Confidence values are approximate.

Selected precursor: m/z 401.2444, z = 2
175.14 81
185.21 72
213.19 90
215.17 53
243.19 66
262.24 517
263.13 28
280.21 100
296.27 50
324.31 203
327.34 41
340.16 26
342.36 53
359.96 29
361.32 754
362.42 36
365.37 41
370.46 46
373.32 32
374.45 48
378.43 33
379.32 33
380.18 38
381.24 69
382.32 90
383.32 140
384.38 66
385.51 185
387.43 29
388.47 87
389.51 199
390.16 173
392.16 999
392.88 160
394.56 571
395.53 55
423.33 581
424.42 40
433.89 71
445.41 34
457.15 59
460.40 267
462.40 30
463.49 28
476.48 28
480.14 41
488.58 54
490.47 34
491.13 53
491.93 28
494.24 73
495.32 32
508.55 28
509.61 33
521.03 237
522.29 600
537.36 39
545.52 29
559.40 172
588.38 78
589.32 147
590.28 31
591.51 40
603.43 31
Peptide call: EIVVVSR, 0.95
Modified residues: none | Molecular formula: C35H64N10O11 | Mass error: -1.7 ppm | Intensity explained: 48% | Bonds covered: 5 of 6 | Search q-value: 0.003 | Precursor neutral mass: 800.474 Da | Residues whose order the peaks leave open: E1-I2
Ions assigned: 175.14 is y1+, 262.24 is y2+, 361.32 is y3+, 460.40 is y4+, 559.40 is y5+, 280.21 is y5++, 243.19 is b2+, 342.36 is b3+, 324.31 is b3-H2O+, 423.33 is b4-H2O+, 215.17 is a2+, 392.16 is p-H2O++, 362.42 is y3+ isotope, 424.42 is b4-H2O+ isotope

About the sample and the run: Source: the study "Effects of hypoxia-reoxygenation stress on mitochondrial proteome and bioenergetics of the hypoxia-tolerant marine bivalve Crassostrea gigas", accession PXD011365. The sample is from Magallana gigas. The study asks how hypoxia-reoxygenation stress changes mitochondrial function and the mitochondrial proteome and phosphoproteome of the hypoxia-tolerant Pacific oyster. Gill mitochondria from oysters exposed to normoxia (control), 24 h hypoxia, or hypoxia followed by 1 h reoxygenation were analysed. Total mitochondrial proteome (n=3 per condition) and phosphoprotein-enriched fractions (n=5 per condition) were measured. Recorded for this sample: material: gill mitochondria; extract: phosphoprotein-enriched mitochondrial proteins. The proteins had been digested by trypsin. The technique used to fragment the peptides was CID. Fragment m/z values are accurate only to about 0.5.